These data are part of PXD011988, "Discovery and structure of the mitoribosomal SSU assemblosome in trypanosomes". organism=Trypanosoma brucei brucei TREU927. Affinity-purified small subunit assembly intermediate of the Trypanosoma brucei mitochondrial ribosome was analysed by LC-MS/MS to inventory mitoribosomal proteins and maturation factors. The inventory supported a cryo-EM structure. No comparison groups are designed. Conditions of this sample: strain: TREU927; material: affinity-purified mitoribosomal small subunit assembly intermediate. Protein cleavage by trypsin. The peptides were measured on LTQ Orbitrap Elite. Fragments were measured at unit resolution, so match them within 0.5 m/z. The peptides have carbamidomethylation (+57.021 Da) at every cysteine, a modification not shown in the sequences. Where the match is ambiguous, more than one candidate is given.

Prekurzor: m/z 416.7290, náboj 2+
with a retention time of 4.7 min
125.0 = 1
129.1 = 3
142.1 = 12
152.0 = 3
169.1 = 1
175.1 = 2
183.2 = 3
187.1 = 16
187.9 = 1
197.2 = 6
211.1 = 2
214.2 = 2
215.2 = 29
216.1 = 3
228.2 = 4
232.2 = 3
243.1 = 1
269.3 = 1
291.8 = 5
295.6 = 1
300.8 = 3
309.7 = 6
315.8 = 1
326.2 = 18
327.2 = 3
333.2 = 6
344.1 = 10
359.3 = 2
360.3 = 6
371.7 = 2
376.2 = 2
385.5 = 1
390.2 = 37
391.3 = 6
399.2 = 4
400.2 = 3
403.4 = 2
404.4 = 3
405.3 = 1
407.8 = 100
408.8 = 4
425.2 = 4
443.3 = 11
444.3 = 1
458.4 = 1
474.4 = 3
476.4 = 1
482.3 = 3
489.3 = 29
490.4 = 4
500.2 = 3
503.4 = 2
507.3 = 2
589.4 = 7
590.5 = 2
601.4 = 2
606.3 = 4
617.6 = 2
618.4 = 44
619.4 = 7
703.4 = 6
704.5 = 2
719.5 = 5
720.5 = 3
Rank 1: LTEVGTGR
Est. probability: 99%
Mods: none; Precursor mass error: -1.9 ppm; Explained intensity: 77%; Bonds covered: 6 of 7; Species: Trypanosoma brucei; Observed mass: 831.443 Da; Residues the ladder does not order: G7-R8
Ion assignments:
125.0 = 1 = unknown
129.1 = 3 = unknown
142.1 = 12 = unknown
152.0 = 3 = unknown
169.1 = 1 = unknown
175.1 = 2 = unknown
183.2 = 3 = unknown
187.1 = 16 = a2
187.9 = 1 = unknown
197.2 = 6 = b2-H2O
211.1 = 2 = unknown
214.2 = 2 = unknown
215.2 = 29 = b2
216.1 = 3 = unknown
228.2 = 4 = unknown
232.2 = 3 = y2
243.1 = 1 = unknown
269.3 = 1 = unknown
291.8 = 5 = unknown
295.6 = 1 = unknown
300.8 = 3 = unknown
309.7 = 6 = y6++
315.8 = 1 = unknown
326.2 = 18 = b3-H2O
327.2 = 3 = unknown
333.2 = 6 = y3
344.1 = 10 = b3
359.3 = 2 = unknown
360.3 = 6 = y7++
371.7 = 2 = unknown
376.2 = 2 = unknown
385.5 = 1 = unknown
390.2 = 37 = y4
391.3 = 6 = y4 M+1
399.2 = 4 = unknown
400.2 = 3 = unknown
403.4 = 2 = unknown
404.4 = 3 = unknown
405.3 = 1 = unknown
407.8 = 100 = precursor-H2O++
408.8 = 4 = unknown
425.2 = 4 = b4-H2O
443.3 = 11 = b4
444.3 = 1 = b4 M+1
458.4 = 1 = unknown
474.4 = 3 = unknown
476.4 = 1 = unknown
482.3 = 3 = b5-H2O
489.3 = 29 = y5
490.4 = 4 = y5 M+1
500.2 = 3 = b5
503.4 = 2 = unknown
507.3 = 2 = unknown
589.4 = 7 = unknown
590.5 = 2 = unknown
601.4 = 2 = unknown
606.3 = 4 = unknown
617.6 = 2 = unknown
618.4 = 44 = y6
619.4 = 7 = y6 M+1
703.4 = 6 = unknown
704.5 = 2 = unknown
719.5 = 5 = y7
720.5 = 3 = y7 M+1